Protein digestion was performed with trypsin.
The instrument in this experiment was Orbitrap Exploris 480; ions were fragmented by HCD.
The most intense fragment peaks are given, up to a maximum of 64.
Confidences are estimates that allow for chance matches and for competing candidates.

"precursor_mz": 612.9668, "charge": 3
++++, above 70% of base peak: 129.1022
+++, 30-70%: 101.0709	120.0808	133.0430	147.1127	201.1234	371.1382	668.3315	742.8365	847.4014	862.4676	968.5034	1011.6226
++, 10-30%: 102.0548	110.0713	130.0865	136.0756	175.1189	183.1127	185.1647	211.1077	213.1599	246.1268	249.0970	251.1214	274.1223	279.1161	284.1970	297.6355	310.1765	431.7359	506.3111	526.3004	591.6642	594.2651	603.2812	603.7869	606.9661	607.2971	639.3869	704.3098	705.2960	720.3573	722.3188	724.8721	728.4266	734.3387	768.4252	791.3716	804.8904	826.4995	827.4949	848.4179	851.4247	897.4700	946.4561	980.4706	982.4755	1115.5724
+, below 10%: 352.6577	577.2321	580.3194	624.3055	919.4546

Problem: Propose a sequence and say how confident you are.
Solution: QHAEQQFAEELHELK (very high)

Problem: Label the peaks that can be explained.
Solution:
147.11: y1
526.30: y4
639.39: y5
768.43: y6
897.47: y7
968.50: y8
1115.57: y9
594.27: b5
297.64: b5(2+)
722.32: b6
129.10: y1-18
130.09: y1-17
249.10: b2-17
577.23: b5-17
704.31: b6-18
705.30: b6-17
352.66: b6-18(2+)
101.07: a1
606.97: p-18(3+)
607.30: p-17(3+)
102.05: imm(E)
110.07: imm(H)
120.08: imm(F)

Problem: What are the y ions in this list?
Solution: y1, y4, y5, y6, y7, y8 and y9.